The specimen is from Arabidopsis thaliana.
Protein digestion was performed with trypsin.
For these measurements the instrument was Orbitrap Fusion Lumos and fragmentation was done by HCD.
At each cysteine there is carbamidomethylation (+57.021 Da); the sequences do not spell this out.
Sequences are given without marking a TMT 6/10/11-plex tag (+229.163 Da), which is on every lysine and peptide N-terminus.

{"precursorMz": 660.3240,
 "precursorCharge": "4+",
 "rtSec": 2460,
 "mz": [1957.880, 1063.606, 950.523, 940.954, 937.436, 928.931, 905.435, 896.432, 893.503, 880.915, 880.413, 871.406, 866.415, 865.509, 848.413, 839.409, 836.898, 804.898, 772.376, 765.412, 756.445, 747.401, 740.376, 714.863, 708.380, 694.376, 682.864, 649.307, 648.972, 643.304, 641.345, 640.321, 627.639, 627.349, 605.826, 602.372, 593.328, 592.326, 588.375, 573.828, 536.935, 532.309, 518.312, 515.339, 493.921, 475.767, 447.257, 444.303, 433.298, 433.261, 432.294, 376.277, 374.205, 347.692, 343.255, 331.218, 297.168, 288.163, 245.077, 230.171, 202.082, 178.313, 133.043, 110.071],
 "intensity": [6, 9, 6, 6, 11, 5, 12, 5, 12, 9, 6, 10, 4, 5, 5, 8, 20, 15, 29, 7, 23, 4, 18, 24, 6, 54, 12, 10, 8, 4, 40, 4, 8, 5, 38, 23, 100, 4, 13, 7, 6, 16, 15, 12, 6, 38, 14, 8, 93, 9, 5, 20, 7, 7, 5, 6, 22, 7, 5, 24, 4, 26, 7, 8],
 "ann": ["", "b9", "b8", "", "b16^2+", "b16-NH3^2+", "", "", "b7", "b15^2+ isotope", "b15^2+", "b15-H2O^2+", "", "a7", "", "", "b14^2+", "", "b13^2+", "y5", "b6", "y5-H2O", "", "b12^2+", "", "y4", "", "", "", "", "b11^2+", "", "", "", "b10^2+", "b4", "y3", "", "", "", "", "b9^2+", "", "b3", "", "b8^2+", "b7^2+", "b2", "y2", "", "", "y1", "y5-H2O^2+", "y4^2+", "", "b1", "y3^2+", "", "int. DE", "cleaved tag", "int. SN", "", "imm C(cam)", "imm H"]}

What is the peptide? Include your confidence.
TIASPGHGIM[Oxidation]AM[Oxidation]DESNATCGK, probability 0.99

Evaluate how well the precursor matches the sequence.
Taking 660.3223 as the calculated m/z, the error equals +2.5 ppm.

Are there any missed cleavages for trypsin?
No site was missed.

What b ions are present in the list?
b1, b2, b3, b4, b6, b7, b8, b9, b10, b11, b12, b13, b14, b15 and b16.

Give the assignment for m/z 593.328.
The signal at m/z 593.328 corresponds to y3, namely the last 3 residues (CGK), charge 1+.